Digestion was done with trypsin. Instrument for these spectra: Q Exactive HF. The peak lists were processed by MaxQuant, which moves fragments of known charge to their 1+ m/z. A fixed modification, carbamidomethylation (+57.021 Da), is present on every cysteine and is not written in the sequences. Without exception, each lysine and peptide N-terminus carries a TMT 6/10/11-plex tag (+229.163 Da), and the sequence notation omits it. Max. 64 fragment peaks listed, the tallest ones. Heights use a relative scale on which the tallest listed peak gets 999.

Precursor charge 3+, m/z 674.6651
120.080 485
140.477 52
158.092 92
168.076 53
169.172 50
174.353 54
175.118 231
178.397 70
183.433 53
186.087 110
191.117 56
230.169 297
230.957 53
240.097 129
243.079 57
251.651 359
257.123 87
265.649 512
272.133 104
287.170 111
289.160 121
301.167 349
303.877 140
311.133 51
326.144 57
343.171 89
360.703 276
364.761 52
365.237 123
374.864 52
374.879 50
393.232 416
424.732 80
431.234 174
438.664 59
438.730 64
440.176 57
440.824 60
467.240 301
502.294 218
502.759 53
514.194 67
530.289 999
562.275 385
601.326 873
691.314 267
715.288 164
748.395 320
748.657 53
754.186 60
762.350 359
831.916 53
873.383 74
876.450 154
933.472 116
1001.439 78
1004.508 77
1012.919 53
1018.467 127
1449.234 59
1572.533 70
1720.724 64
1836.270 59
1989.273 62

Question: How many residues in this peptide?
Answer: Peptide length = 16 residues.

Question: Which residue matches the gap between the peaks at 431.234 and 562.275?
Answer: Gap 131.041: methionine (M), residue mass 131.040.

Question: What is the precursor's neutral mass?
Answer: 2020.973 Da, where the mass equals 3 times (m/z − 1.00728).

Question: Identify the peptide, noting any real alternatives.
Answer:
1. YHAFQGAQQAEMAANR (very high, 99%)

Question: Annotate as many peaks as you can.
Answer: 530.289: b2+ | 601.326: b3+ | 265.649: b2++ | 120.080: imm(F) | 393.232: b1+ | 562.275: y5+ | 762.350: y7+ | 301.167: b3++ | 748.395: b4+ | 467.240: b6++ | 230.169: whole tag | 691.314: y6+ | 175.118: y1+ | 502.294: a2+ | 431.234: y4+ | 876.450: b5+ | 1018.467: y9+ | 365.237: a1+ | 289.160: y2+ | 933.472: b6+ | 186.087: internal QG | 272.133: y2-NH3+ | 158.092: y1-NH3+ | 343.171: y3-NH3+ | 257.123: internal QQ | 1001.439: y9-NH3+ | 1004.508: b7+ | 873.383: y8-NH3+ | 438.730: b5++ | 502.759: b7++

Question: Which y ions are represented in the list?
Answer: y1, y2, y4, y5, y6, y7 and y9.

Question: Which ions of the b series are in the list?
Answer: b1, b2, b3, b4, b5, b6 and b7.